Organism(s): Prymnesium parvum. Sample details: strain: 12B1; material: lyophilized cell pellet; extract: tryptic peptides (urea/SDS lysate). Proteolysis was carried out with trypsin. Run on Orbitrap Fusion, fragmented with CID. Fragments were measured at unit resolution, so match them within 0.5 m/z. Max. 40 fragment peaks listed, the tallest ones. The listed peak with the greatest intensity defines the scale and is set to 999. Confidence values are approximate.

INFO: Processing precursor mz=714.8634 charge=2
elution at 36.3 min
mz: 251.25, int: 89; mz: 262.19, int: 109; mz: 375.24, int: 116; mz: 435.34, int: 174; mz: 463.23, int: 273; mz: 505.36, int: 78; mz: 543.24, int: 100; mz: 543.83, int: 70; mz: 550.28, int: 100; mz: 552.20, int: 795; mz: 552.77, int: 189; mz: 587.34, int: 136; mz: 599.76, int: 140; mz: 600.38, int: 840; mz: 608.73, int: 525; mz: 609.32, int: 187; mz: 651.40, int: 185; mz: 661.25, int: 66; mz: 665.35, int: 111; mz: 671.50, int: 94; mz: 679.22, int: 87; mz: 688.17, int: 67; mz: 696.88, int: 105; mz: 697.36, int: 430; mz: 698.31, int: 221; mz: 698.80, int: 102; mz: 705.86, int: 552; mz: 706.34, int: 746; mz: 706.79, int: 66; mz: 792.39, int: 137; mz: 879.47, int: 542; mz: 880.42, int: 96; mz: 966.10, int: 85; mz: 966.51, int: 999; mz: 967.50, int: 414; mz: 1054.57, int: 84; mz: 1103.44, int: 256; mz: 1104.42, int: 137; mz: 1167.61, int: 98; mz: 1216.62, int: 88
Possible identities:
* VLLHSSC[+57.0215]QEISR (confident)
Formula: C59H101N19O20S; Share of listed intensity explained: 60%; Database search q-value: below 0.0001; Protein: Uncharacterized protein (AB1Y20_011637, A0AB34IIS2); Residues whose order the peaks leave open: C7-E9, S11-R12
Ions assigned:
y8: 966.51
y9^2+: 552.20
prec-H2O^2+: 705.86
y7: 879.47
y10^2+: 608.73
y8 M+1: 967.50
b4: 463.23
y9: 1103.44
a4: 435.34
y10-H2O^2+: 599.76
y6: 792.39
y9 M+1: 1104.42
y3: 375.24
y11^2+: 665.35
y2: 262.19
b5: 550.28
y9-H2O^2+: 543.24
b10: 1167.61
y7 M+1: 880.42
y10: 1216.62
b9: 1054.57